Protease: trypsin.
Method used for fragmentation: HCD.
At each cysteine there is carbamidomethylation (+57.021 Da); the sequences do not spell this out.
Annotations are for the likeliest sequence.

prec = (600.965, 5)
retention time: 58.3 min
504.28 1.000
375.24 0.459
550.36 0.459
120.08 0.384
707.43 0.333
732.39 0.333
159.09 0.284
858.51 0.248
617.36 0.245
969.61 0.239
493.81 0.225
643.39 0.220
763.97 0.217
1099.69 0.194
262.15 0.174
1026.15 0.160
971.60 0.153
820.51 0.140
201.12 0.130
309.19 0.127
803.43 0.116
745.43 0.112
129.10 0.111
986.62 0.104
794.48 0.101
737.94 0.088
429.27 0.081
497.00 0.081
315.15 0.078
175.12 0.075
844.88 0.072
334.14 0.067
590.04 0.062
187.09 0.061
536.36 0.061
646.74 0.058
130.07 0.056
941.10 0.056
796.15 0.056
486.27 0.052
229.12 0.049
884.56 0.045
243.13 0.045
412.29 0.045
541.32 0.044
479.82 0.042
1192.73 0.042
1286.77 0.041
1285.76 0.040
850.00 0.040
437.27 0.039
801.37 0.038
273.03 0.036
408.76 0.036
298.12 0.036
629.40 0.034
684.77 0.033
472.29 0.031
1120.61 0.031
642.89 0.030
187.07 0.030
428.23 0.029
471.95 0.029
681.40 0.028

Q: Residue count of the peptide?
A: The peptide has 27 residues.

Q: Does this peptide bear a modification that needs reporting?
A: Negative.

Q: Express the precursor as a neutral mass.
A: Result 2999.789 Da; calc: (m/z − 1.00728) × 5.

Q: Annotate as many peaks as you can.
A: 504.28 -> y4; 375.24 -> y3; 550.36 -> b11++; 120.08 -> F immonium; 707.43 -> b13++; 732.39 -> y6; 159.09 -> W immonium; 858.51 -> y15++; 617.36 -> y5; 969.61 -> b18++; 493.81 -> b10++; 643.39 -> b12++; 763.97 -> b14++; 262.15 -> y2; 1026.15 -> b19++; 820.51 -> b15++; 201.12 -> LS internal; 309.19 -> y5++; 803.43 -> y7; 986.62 -> b10; 794.48 -> y14++; 737.94 -> y13++; 429.27 -> b12+++; 315.15 -> WQ internal; 175.12 -> y1; 334.14 -> FAD internal; 590.04 -> b16+++; 646.74 -> b18+++; 941.10 -> b17++; 486.27 -> y4-H2O; 229.12 -> DI internal; 884.56 -> b16++; 243.13 -> IE internal; 412.29 -> IKIG internal; 1192.73 -> b22++; 850.00 -> y15-NH3++; 437.27 -> b9++; 408.76 -> b8++; 472.29 -> b13+++ isotope; 1120.61 -> y10; 187.07 -> AD internal; 428.23 -> LWQ internal; 471.95 -> b13+++; 681.40 -> y12++

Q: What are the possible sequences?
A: AGKPHLVLGLLWQIIKIGLFADIELSR
Assignment confidence: 0.99

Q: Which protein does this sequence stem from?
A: Plastin-3 (PLS3, P13797), residues 221 to 247.